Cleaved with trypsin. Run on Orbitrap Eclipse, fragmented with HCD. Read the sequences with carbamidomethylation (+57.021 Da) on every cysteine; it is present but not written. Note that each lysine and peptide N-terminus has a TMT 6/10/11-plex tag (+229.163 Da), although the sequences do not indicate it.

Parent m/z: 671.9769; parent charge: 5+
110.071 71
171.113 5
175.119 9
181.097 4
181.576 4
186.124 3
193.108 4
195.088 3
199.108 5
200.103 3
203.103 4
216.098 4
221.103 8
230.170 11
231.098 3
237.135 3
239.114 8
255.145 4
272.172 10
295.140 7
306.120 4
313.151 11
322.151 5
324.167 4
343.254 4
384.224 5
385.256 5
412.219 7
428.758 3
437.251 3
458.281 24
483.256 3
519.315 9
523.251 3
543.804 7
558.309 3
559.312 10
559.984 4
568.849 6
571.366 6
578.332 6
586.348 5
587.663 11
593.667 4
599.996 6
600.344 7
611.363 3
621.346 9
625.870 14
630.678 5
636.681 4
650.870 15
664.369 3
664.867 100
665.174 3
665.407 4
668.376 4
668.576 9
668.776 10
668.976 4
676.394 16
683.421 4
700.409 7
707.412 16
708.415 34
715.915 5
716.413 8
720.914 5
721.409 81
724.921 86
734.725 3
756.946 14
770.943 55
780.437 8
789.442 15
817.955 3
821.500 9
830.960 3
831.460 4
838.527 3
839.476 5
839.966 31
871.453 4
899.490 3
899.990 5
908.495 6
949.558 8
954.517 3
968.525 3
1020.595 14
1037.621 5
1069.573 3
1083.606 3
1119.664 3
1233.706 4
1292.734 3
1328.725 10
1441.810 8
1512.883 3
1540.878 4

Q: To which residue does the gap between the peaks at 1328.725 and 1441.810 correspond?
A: Observed 113.085, residue mass 113.084, matched to leucine or isoleucine (L/I).

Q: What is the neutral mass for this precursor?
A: The expression (m/z − 1.00728) × 5 evaluates to 3354.848 Da.

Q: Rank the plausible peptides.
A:
  LDLERETIELVHTEPTNVAQLPSRIPR (very strong)

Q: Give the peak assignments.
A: y1 = 175.12 | y2 = 272.17 | y3 = 385.26 | y7 = 838.53 | y9 = 1037.62 | y9^2 = 519.32 | y10^2 = 568.85 | y11^2 = 625.87 | y12^2 = 676.39 | y13^2 = 724.92 | y14^2 = 789.44 | y15^2 = 839.97 | y16^2 = 908.50 | b1 = 343.25 | b2 = 458.28 | b3 = 571.37 | b4 = 700.41 | b5^2 = 428.76 | b7^2 = 543.80 | b8^2 = 600.34 | b9 = 1328.73 | b9^2 = 664.87 | b10 = 1441.81 | b10^2 = 721.41 | b11 = 1540.88 | b11^2 = 770.94 | b12^2 = 839.48 | b12^3 = 559.98 | b13^3 = 593.67 | b14^2 = 954.52 | b14^3 = 636.68 | y2-NH3 = 255.15 | y5-NH3 = 611.36 | y6-NH3 = 708.42 | y7-NH3 = 821.50 | y8-NH3 = 949.56 | y9-NH3 = 1020.60 | y10-NH3 = 1119.66 | y11-NH3 = 1233.71 | y13-H2O^2 = 715.92 | y13-NH3^2 = 716.41 | y14-H2O^2 = 780.44 | y15-NH3^2 = 831.46 | y16-H2O^2 = 899.49 | y16-NH3^2 = 899.99 | b6-NH3 = 968.53 | b7-NH3 = 1069.57 | b12-NH3^2 = 830.96 | a11 = 1512.88 | parent-H2O^5 = 668.38 | parent-NH3^5 = 668.58 | VA internal = 171.11 | PT-H2O internal = 181.10 | PT internal = 199.11 | AQ internal = 200.10 | ET-CO internal = 203.10 | TN internal = 216.10 | HT-H2O internal = 221.10 | ET internal = 231.10 | VH internal = 237.14 | HT internal = 239.11 | PTN-H2O internal = 295.14 | PTN internal = 313.15 | PTNV internal = 412.22 | PTNVA internal = 483.26 | imm. H = 110.07 | intact tag = 230.17 | parent-NH3^5 13C = 668.78 | parent-NH3^5 13C2 = 668.98

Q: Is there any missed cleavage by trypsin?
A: 2: after R5 and R24.

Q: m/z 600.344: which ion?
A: Peak at m/z 600.344, assigned b8^2: the first 8 residues (LDLERETI), charge 2+.

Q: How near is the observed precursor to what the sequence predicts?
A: The computed m/z is 671.9765; the error is therefore +0.6 ppm.

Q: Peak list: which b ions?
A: b1, b2, b3, b4, b5, b7, b8, b9, b10, b11, b12, b13 and b14.